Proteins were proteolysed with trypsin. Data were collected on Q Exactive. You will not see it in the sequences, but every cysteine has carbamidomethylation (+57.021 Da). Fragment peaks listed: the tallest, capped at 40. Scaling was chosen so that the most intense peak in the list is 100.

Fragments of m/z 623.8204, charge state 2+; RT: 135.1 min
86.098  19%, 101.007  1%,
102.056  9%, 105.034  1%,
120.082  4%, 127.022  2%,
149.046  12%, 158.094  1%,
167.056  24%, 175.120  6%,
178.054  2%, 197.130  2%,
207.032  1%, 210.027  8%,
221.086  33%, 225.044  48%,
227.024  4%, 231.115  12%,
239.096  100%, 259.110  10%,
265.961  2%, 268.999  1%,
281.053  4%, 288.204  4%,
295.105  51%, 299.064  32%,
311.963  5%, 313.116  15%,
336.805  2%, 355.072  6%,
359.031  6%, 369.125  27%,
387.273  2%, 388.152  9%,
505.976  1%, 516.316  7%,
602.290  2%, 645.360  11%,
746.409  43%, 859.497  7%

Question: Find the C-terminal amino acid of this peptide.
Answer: Arginine, symbol R.

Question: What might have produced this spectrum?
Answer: [-17.0265]-QFEITEEVLR
Conf.: confident, 99%
Close rivals: none

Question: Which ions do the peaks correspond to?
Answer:
86.098  immonium L/I
102.056  immonium E
120.082  immonium F
158.094  y1-NH3
175.120  y1
231.115  a2
259.110  b2
288.204  y2
387.273  y3
388.152  b3
516.316  y4
602.290  b5
645.360  y5
746.409  y6
859.497  y7